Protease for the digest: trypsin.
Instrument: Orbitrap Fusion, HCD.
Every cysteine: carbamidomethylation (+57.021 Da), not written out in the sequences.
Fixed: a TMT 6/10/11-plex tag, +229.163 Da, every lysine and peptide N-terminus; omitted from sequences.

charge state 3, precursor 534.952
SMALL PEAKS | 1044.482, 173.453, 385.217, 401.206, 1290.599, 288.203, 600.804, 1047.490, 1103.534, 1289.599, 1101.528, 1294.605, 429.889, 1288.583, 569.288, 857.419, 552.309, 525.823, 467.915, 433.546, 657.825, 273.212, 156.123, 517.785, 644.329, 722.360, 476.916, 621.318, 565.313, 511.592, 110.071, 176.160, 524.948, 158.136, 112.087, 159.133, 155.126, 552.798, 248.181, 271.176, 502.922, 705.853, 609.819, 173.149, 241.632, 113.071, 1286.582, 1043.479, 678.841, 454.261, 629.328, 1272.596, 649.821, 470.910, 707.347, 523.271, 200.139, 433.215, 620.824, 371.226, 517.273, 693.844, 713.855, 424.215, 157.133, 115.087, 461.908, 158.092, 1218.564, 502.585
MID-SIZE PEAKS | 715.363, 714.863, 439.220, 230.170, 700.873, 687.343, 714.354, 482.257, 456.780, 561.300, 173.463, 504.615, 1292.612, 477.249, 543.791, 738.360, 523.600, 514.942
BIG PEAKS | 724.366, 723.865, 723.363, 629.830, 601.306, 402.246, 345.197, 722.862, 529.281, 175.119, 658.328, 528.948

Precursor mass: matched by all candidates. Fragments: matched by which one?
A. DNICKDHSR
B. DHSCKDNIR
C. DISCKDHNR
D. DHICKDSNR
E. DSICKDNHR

Answer: B
A count of matched b and y ions gives 4 for A, 15 for B, 4 for C, 7 for D and 4 for E.

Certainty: 0.99
Identified fragments: 175.12: y1, 288.20: y2, 402.25: y3, 517.27: y4, 517.79: y6 2+, 561.30: y7 2+, 629.83: y8 2+, 345.20: b1, 482.26: b2, 241.63: b2 2+, 569.29: b3, 543.79: b5 2+, 601.31: b6 2+, 658.33: b7 2+, 714.86: b8 2+, 158.09: y1-NH3, 271.18: y2-NH3, 385.22: y3-NH3, 620.82: y8-H2O 2+, 621.32: y8-NH3 2+, 454.26: a2, 528.95: precursor-H2O 3+, 529.28: precursor-NH3 3+, 110.07: immonium H, 112.09: immonium R-NH3, 230.17: tag ion, 715.36: b8 2+ iso1